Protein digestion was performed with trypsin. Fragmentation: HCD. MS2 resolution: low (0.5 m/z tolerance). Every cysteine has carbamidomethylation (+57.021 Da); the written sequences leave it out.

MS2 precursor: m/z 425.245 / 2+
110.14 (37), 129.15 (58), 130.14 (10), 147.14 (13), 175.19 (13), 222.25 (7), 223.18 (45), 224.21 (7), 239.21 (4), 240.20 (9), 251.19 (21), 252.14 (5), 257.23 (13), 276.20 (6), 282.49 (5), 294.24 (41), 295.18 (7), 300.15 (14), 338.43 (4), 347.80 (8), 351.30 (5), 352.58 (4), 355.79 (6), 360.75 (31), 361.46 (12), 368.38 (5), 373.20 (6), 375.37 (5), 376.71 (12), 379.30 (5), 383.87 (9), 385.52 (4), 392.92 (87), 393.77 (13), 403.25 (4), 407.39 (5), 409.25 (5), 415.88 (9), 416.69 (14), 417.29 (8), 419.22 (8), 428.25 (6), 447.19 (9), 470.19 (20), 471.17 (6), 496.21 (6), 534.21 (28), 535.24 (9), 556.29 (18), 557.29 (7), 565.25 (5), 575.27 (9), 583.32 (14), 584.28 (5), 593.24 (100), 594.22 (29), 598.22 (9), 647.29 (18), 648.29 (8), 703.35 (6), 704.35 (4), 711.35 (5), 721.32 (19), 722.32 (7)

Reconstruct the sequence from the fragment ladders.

Precursor m/z 425.245, charge 2+, neutral mass 848.475 Da.

y series | from C-terminus | start H2O + H+ (19.018):
y1 147.14: +128.12 = K/Q
y2 294.24: +147.10 = F
y3 409.25: +115.01 = D
y4 496.21: +86.96 = S
y5 593.24: +97.03 = P
y6 721.32: +128.08 = K/Q
From the final y ion to the whole peptide (MH+): 128.16 = K/Q

b series from the N-terminal end, starting value H+ (1.007):
b2 257.23: +256.22 = tentatively K/Q + K/Q
b? 556.29: +299.06 = a gap that fits L/I + W (order open)
Step from the last b ion to MH+ less water: 275.18 = a gap that fits C(+57.02) + D, or F + K/Q, or K/Q + M(+15.99) (order open)

The spectrum is assigned to KKPSDFK, calculated mass 848.476 Da. Note that the steps do not separate K from Q.

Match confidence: 0.99
Matched peaks:
129.15: y(1)-H2O
147.14: y(1)
239.21: b(2)-H2O
240.20: b(2)-NH3
257.23: b(2)
276.20: y(2)-H2O
294.24: y(2)
361.46: y(6)++
409.25: y(3)
496.21: y(4)
556.29: b(5)
557.29: b(5) M+1
575.27: y(5)-H2O
593.24: y(5)
594.22: y(5) M+1
721.32: y(6)
722.32: y(6) M+1